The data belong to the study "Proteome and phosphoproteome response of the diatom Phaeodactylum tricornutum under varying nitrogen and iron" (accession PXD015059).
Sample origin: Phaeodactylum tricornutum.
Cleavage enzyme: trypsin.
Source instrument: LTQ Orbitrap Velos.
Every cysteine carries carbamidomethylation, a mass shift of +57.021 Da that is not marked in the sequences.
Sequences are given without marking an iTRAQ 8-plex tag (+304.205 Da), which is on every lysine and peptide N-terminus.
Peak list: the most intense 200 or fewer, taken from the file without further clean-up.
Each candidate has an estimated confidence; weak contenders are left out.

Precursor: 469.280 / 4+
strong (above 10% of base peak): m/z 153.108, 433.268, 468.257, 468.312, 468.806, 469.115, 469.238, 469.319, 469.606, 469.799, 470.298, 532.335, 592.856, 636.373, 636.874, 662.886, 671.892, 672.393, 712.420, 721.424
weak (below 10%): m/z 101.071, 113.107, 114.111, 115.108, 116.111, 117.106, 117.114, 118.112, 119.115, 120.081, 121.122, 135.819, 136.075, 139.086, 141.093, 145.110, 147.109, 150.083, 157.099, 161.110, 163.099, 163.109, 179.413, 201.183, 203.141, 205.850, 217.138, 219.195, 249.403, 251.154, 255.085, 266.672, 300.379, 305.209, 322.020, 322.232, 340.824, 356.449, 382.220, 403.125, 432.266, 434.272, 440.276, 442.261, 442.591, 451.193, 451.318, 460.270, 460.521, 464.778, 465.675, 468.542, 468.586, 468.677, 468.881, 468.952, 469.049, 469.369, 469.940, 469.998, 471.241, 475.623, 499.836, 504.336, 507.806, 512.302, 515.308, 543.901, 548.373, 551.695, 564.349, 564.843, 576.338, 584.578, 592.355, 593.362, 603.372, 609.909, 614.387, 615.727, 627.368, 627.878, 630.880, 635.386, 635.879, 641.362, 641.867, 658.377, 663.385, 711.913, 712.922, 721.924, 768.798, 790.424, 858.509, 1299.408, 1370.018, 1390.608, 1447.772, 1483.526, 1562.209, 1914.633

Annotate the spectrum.
101.071 Imm-Q, 113.107 reporter ion, 114.111 reporter ion, 115.108 reporter ion, 116.111 reporter ion, 117.106 reporter ion, 117.114 reporter ion, 118.112 reporter ion, 119.115 reporter ion, 121.122 reporter ion, 136.075 Imm-Y, 433.268 b1, 434.272 b1 isotope, 451.318 y1, 464.778 p-H2O⁴⁺, 504.336 a2, 507.806 y5²⁺, 515.308 b2-NH3, 532.335 b2, 564.349 y6²⁺, 592.856 y7²⁺, 593.362 y7²⁺ isotope, 603.372 b3, 614.387 y2, 627.368 y8-H2O²⁺, 630.880 b9²⁺, 636.373 y8²⁺, 636.874 y8²⁺ isotope, 662.886 y9-H2O²⁺, 663.385 y9-H2O²⁺ isotope, 671.892 y9²⁺, 672.393 y9²⁺ isotope, 712.420 y10-H2O²⁺, 712.922 y10-H2O²⁺ isotope, 721.424 y10²⁺, 721.924 y10²⁺ isotope, 858.509 y4

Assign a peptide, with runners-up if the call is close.
QVASGLRPFYK (confidence 0.99)